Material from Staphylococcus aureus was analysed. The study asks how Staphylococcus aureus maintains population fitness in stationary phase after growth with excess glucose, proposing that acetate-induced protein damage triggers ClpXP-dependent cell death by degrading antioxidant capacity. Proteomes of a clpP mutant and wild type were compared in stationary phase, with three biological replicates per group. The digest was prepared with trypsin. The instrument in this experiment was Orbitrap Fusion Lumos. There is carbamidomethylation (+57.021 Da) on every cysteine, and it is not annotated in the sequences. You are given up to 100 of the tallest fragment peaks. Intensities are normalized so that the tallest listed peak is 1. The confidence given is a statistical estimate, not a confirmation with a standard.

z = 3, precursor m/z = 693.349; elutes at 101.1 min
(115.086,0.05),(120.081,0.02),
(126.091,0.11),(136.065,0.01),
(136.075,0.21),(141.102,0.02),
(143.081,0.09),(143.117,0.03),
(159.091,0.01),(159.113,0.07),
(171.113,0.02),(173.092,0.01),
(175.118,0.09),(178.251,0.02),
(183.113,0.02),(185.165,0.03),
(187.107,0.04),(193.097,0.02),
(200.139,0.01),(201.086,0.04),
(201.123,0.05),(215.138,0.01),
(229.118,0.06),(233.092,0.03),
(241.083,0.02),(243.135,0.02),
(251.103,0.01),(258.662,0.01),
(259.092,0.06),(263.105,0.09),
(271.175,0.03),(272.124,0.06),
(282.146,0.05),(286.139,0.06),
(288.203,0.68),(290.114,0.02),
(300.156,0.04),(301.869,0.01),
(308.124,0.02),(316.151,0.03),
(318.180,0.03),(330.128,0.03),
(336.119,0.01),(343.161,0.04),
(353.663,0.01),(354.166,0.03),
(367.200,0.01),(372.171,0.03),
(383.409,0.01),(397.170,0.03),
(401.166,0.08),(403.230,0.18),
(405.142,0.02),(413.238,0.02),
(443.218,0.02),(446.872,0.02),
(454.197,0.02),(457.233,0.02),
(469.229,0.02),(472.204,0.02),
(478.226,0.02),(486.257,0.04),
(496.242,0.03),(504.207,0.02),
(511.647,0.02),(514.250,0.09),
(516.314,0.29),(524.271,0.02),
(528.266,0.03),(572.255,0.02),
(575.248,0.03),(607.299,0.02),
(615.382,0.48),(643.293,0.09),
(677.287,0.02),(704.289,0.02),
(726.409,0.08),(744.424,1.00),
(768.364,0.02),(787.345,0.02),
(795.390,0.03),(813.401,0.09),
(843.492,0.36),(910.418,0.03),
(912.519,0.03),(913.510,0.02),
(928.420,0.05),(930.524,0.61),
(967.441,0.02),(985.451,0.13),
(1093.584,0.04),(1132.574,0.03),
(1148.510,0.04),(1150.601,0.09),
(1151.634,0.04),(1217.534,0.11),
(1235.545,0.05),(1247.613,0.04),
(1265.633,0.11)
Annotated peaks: y_1 175.118; y_2 288.203; y_3 403.230; y_4 516.314; y_4^2 258.662; y_5 615.382; y_6 744.424; y_7 843.492; y_8 930.524; y_9 1093.584; y_10 1150.601; y_11 1265.633; b_2 143.081; b_3 272.124; b_4 401.166; b_5 514.250; b_6 643.293; b_7 813.401; b_8 928.420; b_9 985.451; b_10 1148.510; b_11 1235.545; y_2-NH3 271.175; y_6-H2O 726.409; y_8-H2O 912.519; b_5-H2O 496.242; b_7-H2O 795.390; b_8-H2O 910.418; b_9-H2O 967.441; b_11-H2O 1217.534; a_2 115.086; a_5 486.257; int(SV-CO) 159.113; int(AE-CO) 173.092; int(SV) 187.107; int(AE) 201.086; int(VE-CO) 201.123; int(EL-CO) 215.138; int(VE) 229.118; int(YS-H2O) 233.092; int(EE-H2O) 241.083; int(EL) 243.135; int(YS) 251.103; int(EE) 259.092; int(EK(+42.01)-H2O) 282.146; int(K(+42.01)D) 286.139; int(GYS-H2O) 290.114; int(EK(+42.01)) 300.156; int(GYS) 308.124; int(SVE) 316.151; int(AEE) 330.128; int(DGY) 336.119; int(K(+42.01)DG) 343.161; int(LEK(+42.01)) 413.238; int(EK(+42.01)DG) 472.204; int(LEK(+42.01)D) 528.266; imm K(ac)-NH3 126.091; imm Y 136.075; imm K(ac) 143.117
Rank 1: AAEELEK(+42.01)DGYSVEVIDLR (highly likely, 90%)
Mods: acetylation on K7 | Molecular formula: C90H144N22O34 | Theoretical neutral mass: 2077.0215 Da | Share of listed intensity explained: 87% | Neutral mass: 2077.025 Da